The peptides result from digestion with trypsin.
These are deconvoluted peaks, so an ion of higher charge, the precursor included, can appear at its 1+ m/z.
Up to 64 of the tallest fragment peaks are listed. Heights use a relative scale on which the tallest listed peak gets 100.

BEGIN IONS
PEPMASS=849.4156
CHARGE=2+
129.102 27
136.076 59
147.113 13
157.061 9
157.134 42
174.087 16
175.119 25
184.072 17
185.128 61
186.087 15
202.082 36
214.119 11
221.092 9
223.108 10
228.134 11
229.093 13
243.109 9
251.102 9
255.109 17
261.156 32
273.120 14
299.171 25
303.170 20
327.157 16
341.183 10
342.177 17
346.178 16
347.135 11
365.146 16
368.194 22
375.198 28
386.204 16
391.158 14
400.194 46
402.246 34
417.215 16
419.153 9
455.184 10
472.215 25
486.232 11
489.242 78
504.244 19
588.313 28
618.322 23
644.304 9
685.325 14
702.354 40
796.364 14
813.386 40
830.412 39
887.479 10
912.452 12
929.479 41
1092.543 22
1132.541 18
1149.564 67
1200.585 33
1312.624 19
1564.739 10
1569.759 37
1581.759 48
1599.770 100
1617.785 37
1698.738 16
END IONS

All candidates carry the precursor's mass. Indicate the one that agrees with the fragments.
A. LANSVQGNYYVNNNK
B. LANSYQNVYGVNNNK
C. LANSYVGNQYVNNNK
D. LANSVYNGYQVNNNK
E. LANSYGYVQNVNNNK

Answer: E
Matched b and y ions by option: 9 for A, 10 for B, 10 for C, 9 for D and 14 for E.

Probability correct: 99%
Ions assigned:
* 129.102 = y1-H2O
* 136.076 = immonium Y
* 147.113 = y1
* 157.134 = a2
* 174.087 = int. NS-CO
* 184.072 = int. NS-H2O
* 185.128 = b2
* 186.087 = int. AN
* 202.082 = int. NS
* 214.119 = int. NV
* 221.092 = int. YG
* 223.108 = int. SY-CO
* 228.134 = int. VQ
* 229.093 = int. NN
* 243.109 = int. QN
* 251.102 = int. SY
* 255.109 = int. ANS-H2O
* 261.156 = y2
* 273.120 = int. ANS
* 299.171 = b3
* 342.177 = int. VQN
* 347.135 = int. NSY-H2O
* 365.146 = int. NSY
* 368.194 = b4-H2O
* 375.198 = y3
* 386.204 = b4
* 472.215 = y4-NH3
* 489.242 = y4
* 588.313 = y5
* 685.325 = y6-NH3
* 702.354 = y6
* 813.386 = y7-NH3
* 830.412 = y7
* 912.452 = y8-NH3
* 929.479 = y8
* 1092.543 = y9
* 1132.541 = y10-NH3
* 1149.564 = y10
* 1312.624 = y11